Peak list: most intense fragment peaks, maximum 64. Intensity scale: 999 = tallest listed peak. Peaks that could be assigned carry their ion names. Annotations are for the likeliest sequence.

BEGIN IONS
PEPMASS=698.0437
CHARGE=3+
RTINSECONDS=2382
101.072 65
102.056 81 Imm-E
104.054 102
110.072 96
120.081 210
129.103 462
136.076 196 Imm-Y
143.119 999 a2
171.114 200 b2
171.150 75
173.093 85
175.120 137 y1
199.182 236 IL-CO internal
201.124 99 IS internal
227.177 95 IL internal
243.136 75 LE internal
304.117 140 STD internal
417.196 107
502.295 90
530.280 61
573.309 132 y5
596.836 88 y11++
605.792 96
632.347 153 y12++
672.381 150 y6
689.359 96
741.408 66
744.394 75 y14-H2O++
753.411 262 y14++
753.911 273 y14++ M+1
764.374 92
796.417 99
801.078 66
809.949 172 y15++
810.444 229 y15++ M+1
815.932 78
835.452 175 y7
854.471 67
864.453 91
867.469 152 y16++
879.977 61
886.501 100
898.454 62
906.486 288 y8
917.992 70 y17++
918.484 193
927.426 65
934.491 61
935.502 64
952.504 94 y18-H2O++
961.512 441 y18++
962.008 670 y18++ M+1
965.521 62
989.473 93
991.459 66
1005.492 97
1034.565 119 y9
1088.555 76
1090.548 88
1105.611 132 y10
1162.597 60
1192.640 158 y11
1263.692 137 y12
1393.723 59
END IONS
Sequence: GISTDILEASAKAYVNAVNR - 99%
Modifications: none
Error: +6.3 ppm
Intensity explained: 65%
Protein: 2-isopropylmalate synthase (leuA, A0A1M6E579)
Position in protein: 479-498

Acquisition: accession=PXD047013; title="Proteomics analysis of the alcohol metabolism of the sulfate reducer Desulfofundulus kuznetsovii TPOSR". The material is from Desulfofundulus sp. TPOSR. Sample details: strain: TPOSR (DSM 110707); genome: GCF_011393055.1; material: cells; treatment: lactate (20 mM) as electron donor; time: mid-exponential phase. Protease: trypsin. Which instrument and fragmentation? Orbitrap Exploris 480 and HCD.